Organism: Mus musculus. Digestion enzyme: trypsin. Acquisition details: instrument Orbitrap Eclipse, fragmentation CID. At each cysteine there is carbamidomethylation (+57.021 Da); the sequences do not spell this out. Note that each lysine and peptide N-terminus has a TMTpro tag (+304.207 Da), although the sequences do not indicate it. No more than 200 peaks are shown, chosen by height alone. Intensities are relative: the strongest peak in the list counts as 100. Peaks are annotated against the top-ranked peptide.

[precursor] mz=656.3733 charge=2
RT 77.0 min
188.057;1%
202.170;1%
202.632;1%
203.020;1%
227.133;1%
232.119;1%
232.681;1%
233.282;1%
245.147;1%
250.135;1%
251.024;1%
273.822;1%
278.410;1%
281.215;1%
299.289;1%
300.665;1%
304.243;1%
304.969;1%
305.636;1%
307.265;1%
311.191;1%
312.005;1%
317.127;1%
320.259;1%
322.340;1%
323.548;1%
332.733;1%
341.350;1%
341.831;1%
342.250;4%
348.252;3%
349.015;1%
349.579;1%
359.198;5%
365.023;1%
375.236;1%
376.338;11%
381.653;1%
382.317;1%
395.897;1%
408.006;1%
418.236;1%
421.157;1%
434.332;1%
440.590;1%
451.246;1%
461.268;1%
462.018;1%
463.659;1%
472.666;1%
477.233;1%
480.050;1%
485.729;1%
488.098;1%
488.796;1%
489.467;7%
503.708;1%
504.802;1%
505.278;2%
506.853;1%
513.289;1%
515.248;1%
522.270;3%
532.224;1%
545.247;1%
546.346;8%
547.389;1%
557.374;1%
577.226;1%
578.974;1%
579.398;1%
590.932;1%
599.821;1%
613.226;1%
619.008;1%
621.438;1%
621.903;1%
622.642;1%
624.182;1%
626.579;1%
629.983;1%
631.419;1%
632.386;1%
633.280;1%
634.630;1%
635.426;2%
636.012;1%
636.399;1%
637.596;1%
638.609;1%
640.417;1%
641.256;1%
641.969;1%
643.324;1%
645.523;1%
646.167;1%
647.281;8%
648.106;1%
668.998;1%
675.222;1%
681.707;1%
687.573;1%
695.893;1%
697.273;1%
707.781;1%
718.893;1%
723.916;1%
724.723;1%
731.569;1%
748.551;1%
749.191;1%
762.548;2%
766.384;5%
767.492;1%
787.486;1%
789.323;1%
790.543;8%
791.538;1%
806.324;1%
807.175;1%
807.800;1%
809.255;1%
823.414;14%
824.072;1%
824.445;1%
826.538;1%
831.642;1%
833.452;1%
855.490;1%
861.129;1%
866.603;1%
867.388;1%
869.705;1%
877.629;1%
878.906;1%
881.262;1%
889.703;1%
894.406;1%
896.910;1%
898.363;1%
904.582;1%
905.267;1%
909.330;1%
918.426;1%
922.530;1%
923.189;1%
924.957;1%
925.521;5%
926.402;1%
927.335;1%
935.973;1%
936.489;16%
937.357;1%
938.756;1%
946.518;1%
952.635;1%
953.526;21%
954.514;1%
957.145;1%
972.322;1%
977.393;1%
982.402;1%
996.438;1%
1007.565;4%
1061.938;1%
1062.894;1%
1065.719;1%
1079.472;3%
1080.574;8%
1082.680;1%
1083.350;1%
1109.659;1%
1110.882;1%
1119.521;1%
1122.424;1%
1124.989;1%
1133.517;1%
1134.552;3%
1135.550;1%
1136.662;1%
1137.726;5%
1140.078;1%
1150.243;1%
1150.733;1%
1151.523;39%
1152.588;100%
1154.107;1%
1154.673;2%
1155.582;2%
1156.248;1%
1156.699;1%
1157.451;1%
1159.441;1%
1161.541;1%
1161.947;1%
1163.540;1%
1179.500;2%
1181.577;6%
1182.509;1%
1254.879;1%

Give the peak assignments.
{"359.20": "y3 +PSR", "522.27": "y4 +Y", "766.38": "y6 +PF", "823.41": "y7 +G", "936.49": "y8 +L", "546.35": "b3 +ALG", "953.53": "b6 +PFY", "348.25": "a1", "954.51": "b6 isotope"}

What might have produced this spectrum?
ALGPFYPSR, 99%

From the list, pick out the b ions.
b3 and b6.

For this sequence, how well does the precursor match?
Calculated m/z: 656.3727; error: +1.0 ppm.

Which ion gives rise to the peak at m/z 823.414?
At m/z 823.414 the ion is y7, which denotes the last 7 residues (GPFYPSR), charge 1+.

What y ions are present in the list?
y3, y4, y6, y7 and y8.